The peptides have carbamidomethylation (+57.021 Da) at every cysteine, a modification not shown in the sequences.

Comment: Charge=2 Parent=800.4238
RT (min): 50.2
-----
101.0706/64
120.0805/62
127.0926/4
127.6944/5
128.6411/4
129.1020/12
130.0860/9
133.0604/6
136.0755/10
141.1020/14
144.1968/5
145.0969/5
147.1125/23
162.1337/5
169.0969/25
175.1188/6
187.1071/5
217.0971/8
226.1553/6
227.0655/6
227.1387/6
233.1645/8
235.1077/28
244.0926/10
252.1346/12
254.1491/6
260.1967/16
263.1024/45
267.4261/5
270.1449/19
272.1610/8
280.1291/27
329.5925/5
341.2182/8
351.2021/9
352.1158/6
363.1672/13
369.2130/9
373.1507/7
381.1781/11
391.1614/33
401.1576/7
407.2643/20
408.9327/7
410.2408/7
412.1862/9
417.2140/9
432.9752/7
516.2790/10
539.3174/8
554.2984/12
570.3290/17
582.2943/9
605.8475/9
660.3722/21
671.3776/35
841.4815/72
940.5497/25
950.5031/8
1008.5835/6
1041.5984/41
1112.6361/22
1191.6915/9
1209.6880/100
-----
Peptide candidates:
* FDQPATVGITYFLK, 99%
Mods: none
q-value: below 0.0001
Protein match: DNA-directed RNA polymerase subunit beta (rpoB, A0A2D3LHQ5)
Location: 1150-1163
Species: Prevotella intermedia
Measured neutral mass: 1598.833 Da
Order not shown by the fragments: F1-D2, G8-I9
Fragment annotation: 1209.69 -> y11, 841.48 -> y7, 101.07 -> imm(Q), 120.08 -> imm(F), 263.10 -> b2, 1041.60 -> y9, 671.38 -> y5, 391.16 -> b3, 235.11 -> a2, 169.10 -> PA internal, 940.55 -> y8, 147.11 -> y1, 1112.64 -> y10, 660.37 -> y12-H2O++, 407.26 -> y3, 270.14 -> PAT internal, 570.33 -> y4, 260.20 -> y2, 141.10 -> PA-CO internal, 363.17 -> a3, 129.10 -> y1-H2O, 252.13 -> PAT-H2O internal, 244.09 -> DQ internal, 136.08 -> imm(Y), 369.21 -> PATV internal, 412.19 -> TYF internal, 130.09 -> y1-NH3, 539.32 -> PATVGI internal, 272.16 -> ATV internal, 373.15 -> b3-H2O, 254.15 -> ATV-H2O internal

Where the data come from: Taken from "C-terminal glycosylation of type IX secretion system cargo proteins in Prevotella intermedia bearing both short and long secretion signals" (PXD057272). The sample is from Prevotella intermedia ATCC 25611 = DSM 20706. Conditions of this sample: strain: ATCC 25611; medium: brain-heart infusion and tryptic soy broth with hemin, vitamin K and cysteine; time: 24 h growth. Proteolysis: trypsin. The instrument in this experiment was Orbitrap Fusion Lumos.